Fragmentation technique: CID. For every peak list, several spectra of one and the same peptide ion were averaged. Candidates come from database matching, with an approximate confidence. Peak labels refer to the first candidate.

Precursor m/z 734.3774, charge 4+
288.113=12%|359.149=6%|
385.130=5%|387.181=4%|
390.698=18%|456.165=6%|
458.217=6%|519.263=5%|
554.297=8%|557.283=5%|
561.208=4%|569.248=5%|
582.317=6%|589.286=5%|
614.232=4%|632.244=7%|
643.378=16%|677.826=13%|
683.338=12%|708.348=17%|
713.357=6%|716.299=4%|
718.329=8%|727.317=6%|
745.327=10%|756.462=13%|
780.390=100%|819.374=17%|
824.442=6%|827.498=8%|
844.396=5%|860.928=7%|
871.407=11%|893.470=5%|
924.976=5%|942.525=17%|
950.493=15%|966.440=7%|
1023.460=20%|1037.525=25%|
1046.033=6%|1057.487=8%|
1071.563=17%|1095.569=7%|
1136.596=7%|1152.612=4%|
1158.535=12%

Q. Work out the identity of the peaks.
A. 554.297 (y4); 683.338 (y5); 780.390 (y6); 390.698 (y6++); 893.470 (y7); 950.493 (y8); 1037.525 (y9); 519.263 (y9++); 1136.596 (y10); 860.928 (y16++); 924.976 (y17++); 1046.033 (y19++); 1095.569 (y20++); 288.113 (b3); 359.149 (b4); 561.208 (b6); 632.244 (b7); 745.327 (b8); 844.396 (b9); 614.232 (b7-H2O); 727.317 (b8-H2O); 387.181 (SDAL internal)

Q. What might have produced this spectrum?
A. SAEASDALVEIKPGEIGMVSGIPEEHLR (confidence 99%)

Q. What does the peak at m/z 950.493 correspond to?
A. The ion y8 gives the peak at m/z 950.493; it corresponds to the last 8 residues (GIPEEHLR), charge 1+.